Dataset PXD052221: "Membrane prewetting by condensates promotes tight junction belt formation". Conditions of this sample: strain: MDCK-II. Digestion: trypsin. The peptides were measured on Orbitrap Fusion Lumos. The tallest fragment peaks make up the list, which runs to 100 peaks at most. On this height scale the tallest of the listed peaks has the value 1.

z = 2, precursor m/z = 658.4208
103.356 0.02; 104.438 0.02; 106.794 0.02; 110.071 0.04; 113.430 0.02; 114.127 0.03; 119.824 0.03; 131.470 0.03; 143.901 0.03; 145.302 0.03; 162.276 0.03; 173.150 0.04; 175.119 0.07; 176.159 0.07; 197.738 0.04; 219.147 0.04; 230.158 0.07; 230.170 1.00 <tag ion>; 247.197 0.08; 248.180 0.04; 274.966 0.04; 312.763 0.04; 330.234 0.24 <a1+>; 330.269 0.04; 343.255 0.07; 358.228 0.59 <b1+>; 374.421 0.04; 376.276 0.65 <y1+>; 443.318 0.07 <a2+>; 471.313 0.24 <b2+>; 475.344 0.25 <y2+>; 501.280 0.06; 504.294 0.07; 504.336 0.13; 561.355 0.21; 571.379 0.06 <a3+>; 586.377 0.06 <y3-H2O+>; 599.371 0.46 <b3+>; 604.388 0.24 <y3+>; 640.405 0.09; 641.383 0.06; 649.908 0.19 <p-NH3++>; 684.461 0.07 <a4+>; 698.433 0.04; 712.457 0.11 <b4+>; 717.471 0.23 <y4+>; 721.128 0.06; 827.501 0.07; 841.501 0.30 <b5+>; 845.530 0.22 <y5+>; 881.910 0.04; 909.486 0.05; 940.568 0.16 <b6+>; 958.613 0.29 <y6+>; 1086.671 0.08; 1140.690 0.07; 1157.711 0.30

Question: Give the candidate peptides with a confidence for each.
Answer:
1. (tmt)-QLQLEVK(tmt)	0.99

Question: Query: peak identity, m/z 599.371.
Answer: That's b3+ at m/z 599.371, in other words the first 3 residues (QLQ), charge 1+.

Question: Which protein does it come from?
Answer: Cingulin like 1 (CGNL1, A0A8I3Q4H9), residues 623 to 629 (shared; other genes: 3).

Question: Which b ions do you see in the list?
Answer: b1, b2, b3, b4, b5 and b6.